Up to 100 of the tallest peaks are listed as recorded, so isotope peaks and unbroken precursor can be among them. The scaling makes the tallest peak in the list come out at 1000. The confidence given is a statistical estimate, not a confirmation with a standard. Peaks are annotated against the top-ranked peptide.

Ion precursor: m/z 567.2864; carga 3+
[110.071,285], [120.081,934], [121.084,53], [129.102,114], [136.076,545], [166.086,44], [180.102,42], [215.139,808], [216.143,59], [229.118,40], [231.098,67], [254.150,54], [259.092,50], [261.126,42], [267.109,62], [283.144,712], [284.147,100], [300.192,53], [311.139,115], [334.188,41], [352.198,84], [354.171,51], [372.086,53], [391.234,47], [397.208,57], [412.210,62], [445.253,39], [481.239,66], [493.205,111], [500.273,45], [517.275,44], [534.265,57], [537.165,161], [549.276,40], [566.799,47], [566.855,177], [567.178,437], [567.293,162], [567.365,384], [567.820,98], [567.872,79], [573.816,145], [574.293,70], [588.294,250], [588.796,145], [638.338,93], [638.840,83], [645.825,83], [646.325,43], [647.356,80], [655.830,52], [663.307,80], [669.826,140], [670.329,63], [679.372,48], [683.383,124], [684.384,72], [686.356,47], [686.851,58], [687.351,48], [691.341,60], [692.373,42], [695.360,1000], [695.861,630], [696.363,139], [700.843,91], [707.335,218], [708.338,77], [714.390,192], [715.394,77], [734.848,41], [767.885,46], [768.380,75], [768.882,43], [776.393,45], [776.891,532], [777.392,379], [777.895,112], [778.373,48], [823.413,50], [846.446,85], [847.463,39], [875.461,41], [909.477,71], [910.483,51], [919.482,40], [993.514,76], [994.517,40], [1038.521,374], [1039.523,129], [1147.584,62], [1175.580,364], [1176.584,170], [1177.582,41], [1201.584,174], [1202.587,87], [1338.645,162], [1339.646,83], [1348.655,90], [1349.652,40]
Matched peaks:
  110.071 H immonium
  120.081 F immonium
  121.084 F immonium iso1
  136.076 Y immonium
  215.139 y2
  216.143 y2 iso1
  231.098 int(EE-CO)
  259.092 int(EE)
  267.109 int(EH)
  283.144 a2
  284.147 a2 iso1
  311.139 b2
  334.188 y3-H2O
  352.198 y3
  354.171 y6²⁺
  397.208 int(VAPE)
  412.210 b6²⁺
  481.239 y4
  493.205 int(PEEH)
  517.275 y9²⁺
  573.816 y10²⁺
  638.338 y11²⁺
  638.840 y11²⁺ iso1
  686.356 y12-H2O²⁺
  686.851 y12-NH3²⁺
  687.351 y12-NH3²⁺ iso1
  695.360 y12²⁺
  695.861 y12²⁺ iso1
  696.363 y12²⁺ iso2
  707.335 y6
  708.338 y6 iso1
  734.848 b12-NH3²⁺
  767.885 y13-H2O²⁺
  768.380 y13-NH3²⁺
  768.882 y13-NH3²⁺ iso1
  776.891 y13²⁺
  777.392 y13²⁺ iso1
  777.895 y13²⁺ iso2
  778.373 y7
  823.413 b6
  993.514 b8
  994.517 b8 iso1
  1348.655 b11
  1349.652 b11 iso1
Ranked matches:
#1 FYNELRVAPEEHPV (prob. 99%)
Mods: none | Elemental formula: C78H114N20O23 | Mass error: +0.5 ppm | Explained intensity: 59% | Order taken from the database: P9-E10, P13-V14

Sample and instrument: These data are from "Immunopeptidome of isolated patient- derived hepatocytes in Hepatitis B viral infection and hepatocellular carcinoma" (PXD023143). Organism: Homo sapiens. Conditions of this sample: extract: HLA-I bound peptides (immunoprecipitation). Digestion: none; peptides measured without protease treatment. MS instrument: Orbitrap Fusion Lumos | fragmentation: HCD.